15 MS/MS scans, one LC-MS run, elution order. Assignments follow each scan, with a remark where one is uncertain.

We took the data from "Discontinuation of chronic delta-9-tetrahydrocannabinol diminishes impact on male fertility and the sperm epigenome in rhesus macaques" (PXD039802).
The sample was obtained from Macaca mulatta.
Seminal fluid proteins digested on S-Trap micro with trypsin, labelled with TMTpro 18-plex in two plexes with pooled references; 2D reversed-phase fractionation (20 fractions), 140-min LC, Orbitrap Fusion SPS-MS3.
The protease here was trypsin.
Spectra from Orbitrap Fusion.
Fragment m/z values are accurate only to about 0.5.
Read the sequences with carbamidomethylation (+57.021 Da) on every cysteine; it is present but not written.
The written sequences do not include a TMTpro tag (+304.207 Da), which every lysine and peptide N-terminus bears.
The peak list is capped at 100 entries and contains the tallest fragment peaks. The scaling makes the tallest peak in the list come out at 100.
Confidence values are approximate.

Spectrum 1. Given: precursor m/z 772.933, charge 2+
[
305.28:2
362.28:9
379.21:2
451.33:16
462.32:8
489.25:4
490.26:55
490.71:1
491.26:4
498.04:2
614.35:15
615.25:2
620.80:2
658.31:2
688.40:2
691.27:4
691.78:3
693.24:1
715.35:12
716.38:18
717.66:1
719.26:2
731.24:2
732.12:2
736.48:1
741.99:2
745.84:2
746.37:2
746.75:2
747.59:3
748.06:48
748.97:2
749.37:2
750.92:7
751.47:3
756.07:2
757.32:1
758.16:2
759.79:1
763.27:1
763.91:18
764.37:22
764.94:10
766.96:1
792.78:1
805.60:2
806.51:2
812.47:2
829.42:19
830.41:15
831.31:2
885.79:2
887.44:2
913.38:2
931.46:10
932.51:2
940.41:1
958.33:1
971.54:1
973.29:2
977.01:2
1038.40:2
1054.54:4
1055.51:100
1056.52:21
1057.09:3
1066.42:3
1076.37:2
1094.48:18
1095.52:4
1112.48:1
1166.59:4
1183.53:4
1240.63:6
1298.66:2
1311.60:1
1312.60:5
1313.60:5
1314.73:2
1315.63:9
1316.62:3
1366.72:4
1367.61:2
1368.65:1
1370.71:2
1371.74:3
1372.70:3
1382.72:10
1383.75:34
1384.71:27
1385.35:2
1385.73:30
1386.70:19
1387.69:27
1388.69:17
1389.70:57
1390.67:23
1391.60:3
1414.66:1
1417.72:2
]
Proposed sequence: GQPENTYK
Estimated confidence: 0.99
Marked peaks:
b1: 362.28
y1: 451.33
a2: 462.32
b2: 490.26
y2: 614.35
y2 isotope: 615.25
y3: 715.35
b4: 716.38
parent-H2O++: 763.91
y4: 829.42
b5: 830.41
b5 isotope: 831.31
b6: 931.46
b6 isotope: 932.51
y6: 1055.51
y6 isotope: 1056.52
a7: 1066.42
b7: 1094.48
b7 isotope: 1095.52
y7-NH3: 1166.59
y7: 1183.53

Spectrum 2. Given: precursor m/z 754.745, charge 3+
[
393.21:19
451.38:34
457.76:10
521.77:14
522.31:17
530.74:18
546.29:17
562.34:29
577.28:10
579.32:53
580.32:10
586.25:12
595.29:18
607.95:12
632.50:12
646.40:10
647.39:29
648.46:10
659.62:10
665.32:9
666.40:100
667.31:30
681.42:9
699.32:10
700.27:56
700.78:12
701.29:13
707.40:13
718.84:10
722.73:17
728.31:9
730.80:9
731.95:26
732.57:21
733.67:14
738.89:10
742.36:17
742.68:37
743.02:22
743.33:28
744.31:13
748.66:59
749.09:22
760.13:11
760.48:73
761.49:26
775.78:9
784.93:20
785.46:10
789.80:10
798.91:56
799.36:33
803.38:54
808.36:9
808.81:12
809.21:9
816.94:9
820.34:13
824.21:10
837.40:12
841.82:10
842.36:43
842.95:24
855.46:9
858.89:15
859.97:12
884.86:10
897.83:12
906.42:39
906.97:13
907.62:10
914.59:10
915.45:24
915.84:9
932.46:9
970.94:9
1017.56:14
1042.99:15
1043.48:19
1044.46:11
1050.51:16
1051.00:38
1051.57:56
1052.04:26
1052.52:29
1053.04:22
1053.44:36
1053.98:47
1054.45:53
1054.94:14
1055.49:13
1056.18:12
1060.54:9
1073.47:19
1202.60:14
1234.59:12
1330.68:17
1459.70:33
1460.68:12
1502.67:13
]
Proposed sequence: QITIPSQ[+0.9840]EQEHSQK
Estimated confidence: 0.98
Marked peaks:
y1: 451.38
b2: 546.29
y2-NH3: 562.34
y2: 579.32
y2 isotope: 580.32
y7++: 595.29
b3: 647.39
b3 isotope: 648.46
y3: 666.40
y3 isotope: 667.31
parent-H2O+++: 748.66
b4: 760.48
b4 isotope: 761.49
y4-H2O: 785.46
b11++: 798.91
y4: 803.38
y11++: 808.36
b12++: 842.36
y12++: 858.89
b13++: 906.42
y13++ or y5-NH3: 915.45
y5: 932.46
y6-NH3: 1043.48
y6-NH3 isotope: 1044.46
y6: 1060.54
b8: 1202.60
b9: 1330.68
b10: 1459.70
b10 isotope: 1460.68
y10: 1502.67

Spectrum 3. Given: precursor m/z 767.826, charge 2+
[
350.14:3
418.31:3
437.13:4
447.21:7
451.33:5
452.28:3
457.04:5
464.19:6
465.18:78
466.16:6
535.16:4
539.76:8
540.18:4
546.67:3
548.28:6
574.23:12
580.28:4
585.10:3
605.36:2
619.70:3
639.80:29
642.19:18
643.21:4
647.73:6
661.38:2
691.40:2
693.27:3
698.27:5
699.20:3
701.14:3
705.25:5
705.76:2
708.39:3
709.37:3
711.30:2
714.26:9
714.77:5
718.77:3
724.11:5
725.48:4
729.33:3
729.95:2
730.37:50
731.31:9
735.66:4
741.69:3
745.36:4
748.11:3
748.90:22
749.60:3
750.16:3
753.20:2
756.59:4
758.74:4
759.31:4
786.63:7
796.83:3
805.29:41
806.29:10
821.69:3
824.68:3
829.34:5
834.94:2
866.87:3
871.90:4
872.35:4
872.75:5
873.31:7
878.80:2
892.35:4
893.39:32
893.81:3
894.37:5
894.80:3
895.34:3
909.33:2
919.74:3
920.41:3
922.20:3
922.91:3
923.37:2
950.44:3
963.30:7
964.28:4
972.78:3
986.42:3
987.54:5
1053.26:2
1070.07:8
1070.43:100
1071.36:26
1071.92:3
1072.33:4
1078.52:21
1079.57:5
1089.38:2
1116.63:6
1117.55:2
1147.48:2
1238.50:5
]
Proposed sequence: CPPAYGQCM[+15.9949]M
Estimated confidence: 0.98
Marked peaks:
y3: 457.04
b1: 465.18
b1 isotope: 466.16
y4: 585.10
y5: 642.19
y5 isotope: 643.21
b4: 730.37
b4 isotope: 731.31
y6: 805.29
y6 isotope: 806.29
b5: 893.39
b6: 950.44
y9: 1070.43
y9 isotope: 1071.36
b7: 1078.52
b7 isotope: 1079.57
b8: 1238.50

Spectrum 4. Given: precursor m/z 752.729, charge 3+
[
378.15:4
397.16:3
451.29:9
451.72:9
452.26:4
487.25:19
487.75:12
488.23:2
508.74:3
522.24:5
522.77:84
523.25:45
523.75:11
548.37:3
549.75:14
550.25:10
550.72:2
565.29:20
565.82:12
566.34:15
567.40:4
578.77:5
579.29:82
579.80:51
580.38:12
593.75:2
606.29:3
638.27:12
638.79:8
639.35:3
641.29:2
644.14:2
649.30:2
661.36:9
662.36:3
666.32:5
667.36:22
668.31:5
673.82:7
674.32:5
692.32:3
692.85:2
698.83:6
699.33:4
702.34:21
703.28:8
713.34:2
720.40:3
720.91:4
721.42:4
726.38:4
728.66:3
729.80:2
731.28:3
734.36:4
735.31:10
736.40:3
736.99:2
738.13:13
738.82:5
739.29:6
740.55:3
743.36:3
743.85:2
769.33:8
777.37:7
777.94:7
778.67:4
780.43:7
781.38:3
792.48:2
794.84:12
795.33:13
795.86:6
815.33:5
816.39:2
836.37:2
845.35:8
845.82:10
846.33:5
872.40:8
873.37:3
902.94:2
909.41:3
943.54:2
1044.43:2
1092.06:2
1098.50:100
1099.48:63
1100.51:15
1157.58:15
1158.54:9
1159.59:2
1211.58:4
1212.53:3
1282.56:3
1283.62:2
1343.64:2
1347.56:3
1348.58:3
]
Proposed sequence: QDLPNAM[+15.9949]N[+0.9840]AAEITDK
Estimated confidence: 0.60
Close rivals: QDLPNAM[+15.9949]NAAEITDK as its M+1 isotope [0.15]; another sequence or form [0.25]
Marked peaks (first sequence):
y1: 451.29
b9++: 638.79
b3: 661.36
b3 isotope: 662.36
y3: 667.36
y3 isotope: 668.31
y10++: 692.85
y4: 780.43
y4 isotope: 781.38
b12++: 795.33
b13++ or y13-H2O++: 845.82
b5: 872.40
b5 isotope: 873.37
y5: 909.41
b6: 943.54
b10: 1347.56

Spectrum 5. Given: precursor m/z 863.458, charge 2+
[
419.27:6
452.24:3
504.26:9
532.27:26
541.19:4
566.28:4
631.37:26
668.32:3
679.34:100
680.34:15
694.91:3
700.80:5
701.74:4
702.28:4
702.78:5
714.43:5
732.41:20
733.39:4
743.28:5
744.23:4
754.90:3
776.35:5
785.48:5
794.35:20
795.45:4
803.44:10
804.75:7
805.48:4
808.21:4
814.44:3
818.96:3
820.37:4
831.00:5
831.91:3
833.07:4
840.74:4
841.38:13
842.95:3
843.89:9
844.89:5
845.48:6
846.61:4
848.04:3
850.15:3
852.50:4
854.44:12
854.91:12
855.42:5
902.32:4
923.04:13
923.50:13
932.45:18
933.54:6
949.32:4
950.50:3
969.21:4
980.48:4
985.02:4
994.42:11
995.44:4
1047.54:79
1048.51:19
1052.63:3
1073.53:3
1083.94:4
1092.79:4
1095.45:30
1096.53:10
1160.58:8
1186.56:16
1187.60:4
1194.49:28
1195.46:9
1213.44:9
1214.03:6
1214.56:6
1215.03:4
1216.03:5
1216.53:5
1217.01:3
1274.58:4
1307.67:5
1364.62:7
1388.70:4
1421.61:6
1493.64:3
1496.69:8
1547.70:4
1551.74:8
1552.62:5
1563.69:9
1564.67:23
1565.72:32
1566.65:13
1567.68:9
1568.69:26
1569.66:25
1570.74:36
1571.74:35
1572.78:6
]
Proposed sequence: GGIVTAEDLNNYR
Estimated confidence: 0.99
Marked peaks:
b2: 419.27
y3: 452.24
a3: 504.26
b3: 532.27
y4: 566.28
b4: 631.37
y5: 679.34
y5 isotope: 680.34
b5-H2O: 714.43
b5: 732.41
b5 isotope: 733.39
y6-H2O: 776.35
b6-H2O: 785.48
y6: 794.35
y6 isotope: 795.45
b6: 803.44
parent-H2O++: 854.44
y7: 923.50
b7: 932.45
b7 isotope: 933.54
y8: 994.42
y8 isotope: 995.44
b8: 1047.54
b8 isotope: 1048.51
y9: 1095.45
y9 isotope: 1096.53
b9: 1160.58
y10: 1194.49
y10 isotope: 1195.46
b10: 1274.58
y11: 1307.67
y12: 1364.62
b11: 1388.70
b12: 1551.74
b12 isotope: 1552.62

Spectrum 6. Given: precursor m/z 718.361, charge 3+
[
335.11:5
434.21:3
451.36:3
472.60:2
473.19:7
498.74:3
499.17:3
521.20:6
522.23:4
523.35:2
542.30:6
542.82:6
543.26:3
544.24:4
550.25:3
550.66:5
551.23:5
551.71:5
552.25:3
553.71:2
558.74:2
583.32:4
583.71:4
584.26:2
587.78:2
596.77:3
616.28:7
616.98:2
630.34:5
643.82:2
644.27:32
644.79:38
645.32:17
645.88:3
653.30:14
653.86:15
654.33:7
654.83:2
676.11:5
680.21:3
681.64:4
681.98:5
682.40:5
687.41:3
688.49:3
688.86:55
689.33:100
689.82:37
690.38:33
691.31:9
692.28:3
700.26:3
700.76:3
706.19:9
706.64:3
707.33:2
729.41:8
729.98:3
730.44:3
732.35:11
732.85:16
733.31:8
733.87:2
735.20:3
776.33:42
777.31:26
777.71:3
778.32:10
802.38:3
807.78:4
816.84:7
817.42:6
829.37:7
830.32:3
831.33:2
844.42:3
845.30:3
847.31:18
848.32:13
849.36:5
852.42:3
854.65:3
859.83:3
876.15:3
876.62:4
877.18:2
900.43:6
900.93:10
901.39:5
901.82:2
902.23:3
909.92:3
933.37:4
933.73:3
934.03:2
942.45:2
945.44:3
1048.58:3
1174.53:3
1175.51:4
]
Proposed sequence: PEVVDTCSLASPASVCR as its M+1 isotope
Estimated confidence: 0.99
Marked peaks:
y2: 335.11
y3: 434.21
y4: 521.20
b3: 630.34
b9-H2O++: 644.79
b9++: 653.30
b10++: 688.86
y6: 689.33
b4: 729.41
b11++: 732.85
y7: 776.33
y7 isotope: 777.31
b5: 844.42
y8: 847.31
b15-H2O++ or b15-NH3++: 900.93
b6: 945.44

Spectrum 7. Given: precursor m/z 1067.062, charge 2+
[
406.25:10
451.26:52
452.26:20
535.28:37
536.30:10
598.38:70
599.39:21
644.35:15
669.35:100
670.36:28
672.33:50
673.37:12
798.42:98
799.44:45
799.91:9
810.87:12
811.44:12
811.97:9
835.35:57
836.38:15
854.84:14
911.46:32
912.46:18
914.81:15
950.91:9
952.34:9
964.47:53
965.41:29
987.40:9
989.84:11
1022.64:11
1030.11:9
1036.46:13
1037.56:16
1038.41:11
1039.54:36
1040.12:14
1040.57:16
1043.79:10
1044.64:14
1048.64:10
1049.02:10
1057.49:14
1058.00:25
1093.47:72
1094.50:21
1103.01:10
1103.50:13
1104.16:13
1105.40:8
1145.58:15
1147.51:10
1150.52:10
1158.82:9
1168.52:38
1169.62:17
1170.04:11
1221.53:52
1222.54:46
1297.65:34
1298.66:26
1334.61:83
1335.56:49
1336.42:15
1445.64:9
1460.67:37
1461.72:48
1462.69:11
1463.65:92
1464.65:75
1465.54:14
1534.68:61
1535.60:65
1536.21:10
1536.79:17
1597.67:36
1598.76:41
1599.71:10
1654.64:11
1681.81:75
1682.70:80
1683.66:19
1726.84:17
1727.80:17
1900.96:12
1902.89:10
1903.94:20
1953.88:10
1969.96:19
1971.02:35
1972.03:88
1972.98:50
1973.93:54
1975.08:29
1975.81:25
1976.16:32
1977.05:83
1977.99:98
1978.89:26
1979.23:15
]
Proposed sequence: TEHYEEQIEAFK as its M+1 isotope
Estimated confidence: 0.99
Marked peaks:
b1: 406.25
y1: 451.26
y1 isotope: 452.26
b2: 535.28
b2 isotope: 536.30
y2: 598.38
y2 isotope: 599.39
a3: 644.35
y3: 669.35
y3 isotope: 670.36
b3: 672.33
b3 isotope: 673.37
y4: 798.42
y4 isotope: 799.44
b4: 835.35
b4 isotope: 836.38
y5: 911.46
y5 isotope: 912.46
b5: 964.47
b5 isotope: 965.41
y6: 1039.54
parent-H2O++: 1057.49
b6: 1093.47
b6 isotope: 1094.50
y7: 1168.52
y7 isotope: 1169.62
b7: 1221.53
b7 isotope: 1222.54
y8: 1297.65
y8 isotope: 1298.66
b8: 1334.61
b8 isotope: 1335.56
b9-H2O: 1445.64
y9: 1460.67
b9: 1463.65
b9 isotope: 1464.65
b10: 1534.68
b10 isotope: 1535.60
y10: 1597.67
y10 isotope: 1598.76
b11: 1681.81
b11 isotope: 1682.70
y11: 1726.84
y11 isotope: 1727.80

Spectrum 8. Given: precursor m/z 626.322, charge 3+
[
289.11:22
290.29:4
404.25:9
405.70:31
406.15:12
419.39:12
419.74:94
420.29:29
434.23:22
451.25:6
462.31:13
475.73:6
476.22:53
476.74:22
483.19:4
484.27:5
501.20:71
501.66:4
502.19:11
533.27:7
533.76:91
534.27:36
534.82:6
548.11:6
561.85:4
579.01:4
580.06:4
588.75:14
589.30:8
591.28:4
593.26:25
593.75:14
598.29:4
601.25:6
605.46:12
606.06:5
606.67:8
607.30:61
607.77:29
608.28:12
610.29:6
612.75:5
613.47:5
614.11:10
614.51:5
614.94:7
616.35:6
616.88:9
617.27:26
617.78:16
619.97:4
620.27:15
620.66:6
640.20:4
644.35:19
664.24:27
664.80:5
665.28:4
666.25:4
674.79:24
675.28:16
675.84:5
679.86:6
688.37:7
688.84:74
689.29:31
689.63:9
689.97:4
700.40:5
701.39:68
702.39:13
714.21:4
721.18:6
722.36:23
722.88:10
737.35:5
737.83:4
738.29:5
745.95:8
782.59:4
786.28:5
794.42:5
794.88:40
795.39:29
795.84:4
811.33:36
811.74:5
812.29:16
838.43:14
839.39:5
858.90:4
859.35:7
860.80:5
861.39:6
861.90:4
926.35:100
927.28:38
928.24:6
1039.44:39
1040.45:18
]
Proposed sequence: EPLGHIDFYPN[+0.9840]GGR
Estimated confidence: 0.98
Marked peaks:
y3: 289.11
y4: 404.25
y7++ or a1: 406.15
b5++: 419.74
b1: 434.23
b6++: 476.22
y5-H2O: 483.19
y5: 501.20
b7++: 533.76
y10++: 588.75
b8++: 607.30
a3: 616.35
y11++: 617.27
parent-H2O+++: 620.27
b3: 644.35
y6: 664.24
b9++: 688.84
b4: 701.39
b4 isotope: 702.39
y13++: 722.36
b10++: 737.35
b11++: 794.88
y7: 811.33
b5: 838.43
b5 isotope: 839.39
y8: 926.35
y8 isotope: 927.28
y9: 1039.44
y9 isotope: 1040.45

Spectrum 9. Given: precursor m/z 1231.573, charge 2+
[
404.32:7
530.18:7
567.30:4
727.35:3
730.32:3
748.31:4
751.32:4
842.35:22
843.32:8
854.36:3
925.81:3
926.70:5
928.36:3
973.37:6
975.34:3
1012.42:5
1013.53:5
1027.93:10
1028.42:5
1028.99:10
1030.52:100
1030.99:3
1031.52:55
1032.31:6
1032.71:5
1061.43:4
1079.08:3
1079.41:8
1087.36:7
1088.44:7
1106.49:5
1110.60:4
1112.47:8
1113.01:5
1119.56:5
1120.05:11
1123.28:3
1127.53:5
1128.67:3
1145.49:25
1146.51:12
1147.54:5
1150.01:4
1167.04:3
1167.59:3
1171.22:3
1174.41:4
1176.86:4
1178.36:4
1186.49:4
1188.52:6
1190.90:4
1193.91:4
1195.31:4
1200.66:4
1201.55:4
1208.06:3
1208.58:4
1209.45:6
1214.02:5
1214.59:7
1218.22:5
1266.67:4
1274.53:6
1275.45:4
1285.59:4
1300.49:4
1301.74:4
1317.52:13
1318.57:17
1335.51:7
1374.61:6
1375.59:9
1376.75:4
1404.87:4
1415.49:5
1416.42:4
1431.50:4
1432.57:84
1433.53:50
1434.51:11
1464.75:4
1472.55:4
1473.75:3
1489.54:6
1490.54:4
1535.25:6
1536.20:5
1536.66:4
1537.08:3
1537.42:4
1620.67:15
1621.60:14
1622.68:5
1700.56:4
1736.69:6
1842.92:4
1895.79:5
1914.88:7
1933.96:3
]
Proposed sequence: VYCDMNTEN[+0.9840]GGWTVIQNR
Estimated confidence: 0.99
Marked peaks:
b1: 404.32
y4: 530.18
b2: 567.30
b3: 727.35
y6: 730.32
b4: 842.35
b4 isotope: 843.32
y9-H2O: 1012.42
y9-NH3: 1013.53
y9: 1030.52
b6: 1087.36
y10-H2O: 1127.53
y10-H2O isotope: 1128.67
y10: 1145.49
y10 isotope: 1146.51
b7: 1188.52
y11: 1274.53
y11 isotope: 1275.45
b8-NH3: 1300.49
b8: 1317.52
y12: 1375.59
y12 isotope: 1376.75
b9-NH3: 1415.49
b9-NH3 isotope: 1416.42
b9: 1432.57
b9 isotope: 1433.53
b10: 1489.54
b10 isotope: 1490.54
y14: 1620.67
y14 isotope: 1621.60
y16: 1895.79

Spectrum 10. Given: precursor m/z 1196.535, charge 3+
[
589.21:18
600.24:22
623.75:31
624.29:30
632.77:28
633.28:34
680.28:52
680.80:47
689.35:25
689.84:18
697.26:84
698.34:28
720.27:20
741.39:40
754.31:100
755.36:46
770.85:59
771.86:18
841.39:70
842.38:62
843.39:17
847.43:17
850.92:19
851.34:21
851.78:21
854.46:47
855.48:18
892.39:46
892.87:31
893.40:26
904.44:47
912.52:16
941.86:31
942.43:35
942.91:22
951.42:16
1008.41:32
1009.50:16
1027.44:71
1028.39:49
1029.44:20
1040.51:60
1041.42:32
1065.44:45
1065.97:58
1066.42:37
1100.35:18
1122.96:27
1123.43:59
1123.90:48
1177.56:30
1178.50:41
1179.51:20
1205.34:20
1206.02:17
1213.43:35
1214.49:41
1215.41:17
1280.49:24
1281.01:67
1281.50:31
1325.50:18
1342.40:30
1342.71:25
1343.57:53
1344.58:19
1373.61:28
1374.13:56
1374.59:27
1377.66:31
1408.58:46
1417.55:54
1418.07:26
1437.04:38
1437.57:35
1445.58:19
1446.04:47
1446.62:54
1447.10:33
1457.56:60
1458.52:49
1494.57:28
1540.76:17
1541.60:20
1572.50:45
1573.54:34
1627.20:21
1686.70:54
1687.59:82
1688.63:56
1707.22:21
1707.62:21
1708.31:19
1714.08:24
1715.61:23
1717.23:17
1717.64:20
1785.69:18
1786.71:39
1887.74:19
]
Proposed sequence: GFTMIGEHSIYCTVN[+0.9840]DDEGEWSGPPPACR
Estimated confidence: 0.80
Close rivals: another sequence or form [0.20]
Marked peaks:
b8++: 589.21
y5: 600.24
b9++: 632.77
b10++: 689.35
y6: 697.26
y6 isotope: 698.34
b4: 741.39
y7: 754.31
y7 isotope: 755.36
b11++: 770.85
y8: 841.39
b12++: 851.34
b5: 854.46
b5 isotope: 855.48
b14++: 951.42
b15++: 1008.41
y9: 1027.44
y9 isotope: 1028.39
b7: 1040.51
b7 isotope: 1041.42
b16++: 1065.97
b17++: 1123.43
b8: 1177.56
y21++: 1206.02
y11: 1213.43
b20++: 1281.01
y12-NH3: 1325.50
y12: 1342.40
b21++: 1374.13
b10: 1377.66
b22++: 1417.55
b23++: 1446.62
y13: 1457.56
y13 isotope: 1458.52
b24++: 1494.57
b11: 1540.76
b11 isotope: 1541.60
y14: 1572.50
y14 isotope: 1573.54
b27++: 1627.20
y15: 1687.59
y15 isotope: 1688.63
b28++: 1707.62
y16: 1786.71
y17: 1887.74

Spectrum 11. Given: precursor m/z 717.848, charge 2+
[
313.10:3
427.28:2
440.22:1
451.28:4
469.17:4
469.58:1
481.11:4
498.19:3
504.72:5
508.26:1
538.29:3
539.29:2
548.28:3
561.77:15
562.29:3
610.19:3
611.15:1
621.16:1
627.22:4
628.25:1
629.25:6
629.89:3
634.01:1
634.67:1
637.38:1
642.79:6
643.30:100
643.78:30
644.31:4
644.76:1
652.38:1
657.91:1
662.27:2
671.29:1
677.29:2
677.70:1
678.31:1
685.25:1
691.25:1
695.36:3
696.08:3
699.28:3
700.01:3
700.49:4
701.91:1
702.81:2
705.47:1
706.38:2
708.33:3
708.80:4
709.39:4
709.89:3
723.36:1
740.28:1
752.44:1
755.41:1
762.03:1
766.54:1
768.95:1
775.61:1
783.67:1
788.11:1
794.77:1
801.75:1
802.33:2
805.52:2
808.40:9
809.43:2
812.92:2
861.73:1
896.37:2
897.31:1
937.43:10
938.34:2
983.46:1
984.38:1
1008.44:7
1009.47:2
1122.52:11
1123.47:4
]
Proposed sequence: AGDFLEANYM
Estimated confidence: 0.99
Marked peaks:
y2: 313.10
y4-NH3: 481.11
y4: 498.19
b3: 548.28
y5-NH3: 610.19
y5-NH3 isotope: 611.15
y5: 627.22
y5 isotope: 628.25
b4: 695.36
parent-H2O++: 708.80
b5: 808.40
b5 isotope: 809.43
b6: 937.43
b6 isotope: 938.34
b7: 1008.44
b7 isotope: 1009.47
b8: 1122.52
b8 isotope: 1123.47

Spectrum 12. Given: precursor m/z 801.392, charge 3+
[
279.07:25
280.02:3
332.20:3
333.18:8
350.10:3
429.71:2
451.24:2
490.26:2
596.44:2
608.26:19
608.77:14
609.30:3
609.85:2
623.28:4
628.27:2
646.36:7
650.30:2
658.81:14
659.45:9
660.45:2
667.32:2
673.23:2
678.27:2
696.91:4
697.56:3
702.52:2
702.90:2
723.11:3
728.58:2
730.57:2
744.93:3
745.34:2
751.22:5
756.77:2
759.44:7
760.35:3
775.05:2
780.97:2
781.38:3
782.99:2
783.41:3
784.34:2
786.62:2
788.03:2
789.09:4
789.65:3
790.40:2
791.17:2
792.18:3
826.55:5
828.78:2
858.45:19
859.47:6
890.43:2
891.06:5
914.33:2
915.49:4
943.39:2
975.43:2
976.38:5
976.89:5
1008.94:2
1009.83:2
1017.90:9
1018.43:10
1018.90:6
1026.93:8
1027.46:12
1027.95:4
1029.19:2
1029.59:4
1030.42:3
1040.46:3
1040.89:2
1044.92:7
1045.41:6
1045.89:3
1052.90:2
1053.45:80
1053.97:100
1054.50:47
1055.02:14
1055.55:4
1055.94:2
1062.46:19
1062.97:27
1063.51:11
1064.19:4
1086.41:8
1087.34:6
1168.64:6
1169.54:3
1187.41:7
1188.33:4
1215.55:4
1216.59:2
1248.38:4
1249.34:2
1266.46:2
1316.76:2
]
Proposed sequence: GQGVLVGNWTGDYQDGTAPY
Estimated confidence: 0.90
Marked peaks:
y2: 279.07
y3: 350.10
y4: 451.24
b9++: 608.26
y6: 623.28
b4: 646.36
b10++: 658.81
b12++: 744.93
y7: 751.22
b5: 759.44
b5 isotope: 760.35
b6: 858.45
b6 isotope: 859.47
y8: 914.33
b7: 915.49
b17-H2O++: 1017.90
b17++: 1027.46
b8: 1029.59
b8 isotope: 1030.42
b18-H2O++: 1053.97
b18++: 1062.97
y10: 1086.41
y10 isotope: 1087.34
y11: 1187.41
y11 isotope: 1188.33
b9: 1215.55
b9 isotope: 1216.59
b10: 1316.76

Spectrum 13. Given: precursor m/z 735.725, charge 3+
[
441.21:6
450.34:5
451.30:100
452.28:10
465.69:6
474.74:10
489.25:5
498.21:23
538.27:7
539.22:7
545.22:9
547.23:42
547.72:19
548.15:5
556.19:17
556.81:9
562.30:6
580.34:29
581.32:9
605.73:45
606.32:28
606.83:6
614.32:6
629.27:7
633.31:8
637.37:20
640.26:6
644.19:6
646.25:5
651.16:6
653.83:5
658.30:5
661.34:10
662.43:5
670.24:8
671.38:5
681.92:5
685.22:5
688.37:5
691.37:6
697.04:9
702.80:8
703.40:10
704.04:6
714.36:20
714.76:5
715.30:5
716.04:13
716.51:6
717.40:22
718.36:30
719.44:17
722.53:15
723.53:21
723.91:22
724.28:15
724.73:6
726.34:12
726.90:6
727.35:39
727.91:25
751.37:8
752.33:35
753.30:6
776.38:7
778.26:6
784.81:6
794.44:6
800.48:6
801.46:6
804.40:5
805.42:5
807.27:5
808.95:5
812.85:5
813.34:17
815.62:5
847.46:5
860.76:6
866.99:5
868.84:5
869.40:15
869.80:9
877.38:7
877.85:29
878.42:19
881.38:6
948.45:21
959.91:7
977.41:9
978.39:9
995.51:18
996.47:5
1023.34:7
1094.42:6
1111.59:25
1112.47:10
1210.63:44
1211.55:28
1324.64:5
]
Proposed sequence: NLTVDTYVNEN[+0.9840]GEK
Estimated confidence: 0.98
Marked peaks:
y1: 451.30
y1 isotope: 452.28
y6++: 498.21
y7++: 547.72
b7++: 556.19
y2-H2O: 562.30
y2: 580.34
y2 isotope: 581.32
b8++: 605.73
y8++: 629.27
b3: 633.31
y3: 637.37
b4-H2O: 714.36
b10-H2O++: 718.36
b10++: 727.35
y4: 752.33
y4 isotope: 753.30
b12++: 813.34
b5: 847.46
b13++: 877.85
y5: 881.38
b6: 948.45
y6: 995.51
y6 isotope: 996.47
b7: 1111.59
b7 isotope: 1112.47
b8: 1210.63
b8 isotope: 1211.55
b9: 1324.64

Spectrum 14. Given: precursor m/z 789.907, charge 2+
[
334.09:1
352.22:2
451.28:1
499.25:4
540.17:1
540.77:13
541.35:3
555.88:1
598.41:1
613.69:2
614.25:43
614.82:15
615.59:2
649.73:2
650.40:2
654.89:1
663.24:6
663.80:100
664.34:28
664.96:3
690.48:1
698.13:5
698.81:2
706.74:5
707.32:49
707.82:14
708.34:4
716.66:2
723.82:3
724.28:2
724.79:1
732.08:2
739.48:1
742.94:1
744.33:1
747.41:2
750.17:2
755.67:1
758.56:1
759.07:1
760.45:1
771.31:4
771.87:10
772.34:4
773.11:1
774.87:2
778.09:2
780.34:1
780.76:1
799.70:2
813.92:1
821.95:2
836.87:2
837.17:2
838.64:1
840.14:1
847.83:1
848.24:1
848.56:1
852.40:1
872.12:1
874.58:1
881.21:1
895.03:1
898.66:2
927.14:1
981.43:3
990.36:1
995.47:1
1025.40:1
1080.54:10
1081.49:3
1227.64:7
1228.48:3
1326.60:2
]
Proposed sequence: EIM[+15.9949]ASEVFVSF
Estimated confidence: 0.85
Close rivals: another sequence or form [0.15]
Marked peaks:
y3: 352.22
y4: 499.25
b6: 981.43
b7: 1080.54
b7 isotope: 1081.49
b8: 1227.64
b8 isotope: 1228.48

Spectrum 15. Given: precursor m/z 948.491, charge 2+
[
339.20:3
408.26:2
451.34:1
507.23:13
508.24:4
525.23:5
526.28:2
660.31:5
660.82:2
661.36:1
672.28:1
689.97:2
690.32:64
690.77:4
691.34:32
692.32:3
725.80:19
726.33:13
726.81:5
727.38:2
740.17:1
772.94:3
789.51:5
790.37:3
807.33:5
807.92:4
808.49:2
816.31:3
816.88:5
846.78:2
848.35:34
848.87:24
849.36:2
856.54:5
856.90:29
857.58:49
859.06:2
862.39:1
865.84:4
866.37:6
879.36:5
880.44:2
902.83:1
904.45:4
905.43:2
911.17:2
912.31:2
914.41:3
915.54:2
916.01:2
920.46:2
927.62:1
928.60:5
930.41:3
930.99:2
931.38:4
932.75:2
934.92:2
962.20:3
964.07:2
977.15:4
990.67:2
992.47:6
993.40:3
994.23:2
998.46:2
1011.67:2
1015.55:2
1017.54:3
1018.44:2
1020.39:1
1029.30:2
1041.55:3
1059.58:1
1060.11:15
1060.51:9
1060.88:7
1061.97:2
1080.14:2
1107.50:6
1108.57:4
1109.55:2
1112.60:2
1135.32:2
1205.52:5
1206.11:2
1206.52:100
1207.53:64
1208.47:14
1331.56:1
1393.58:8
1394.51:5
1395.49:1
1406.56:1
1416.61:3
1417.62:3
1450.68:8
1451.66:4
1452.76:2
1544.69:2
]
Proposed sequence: MENAELDVPIQSVF
Estimated confidence: 0.99
Marked peaks:
a1: 408.26
y6: 690.32
y7: 789.51
y7 isotope: 790.37
b5: 879.36
b5 isotope: 880.44
y8: 904.45
y8 isotope: 905.43
b6: 992.47
b6 isotope: 993.40
y9: 1017.54
y9 isotope: 1018.44
b7: 1107.50
b7 isotope: 1108.57
b8: 1206.52
b8 isotope: 1207.53
b10: 1416.61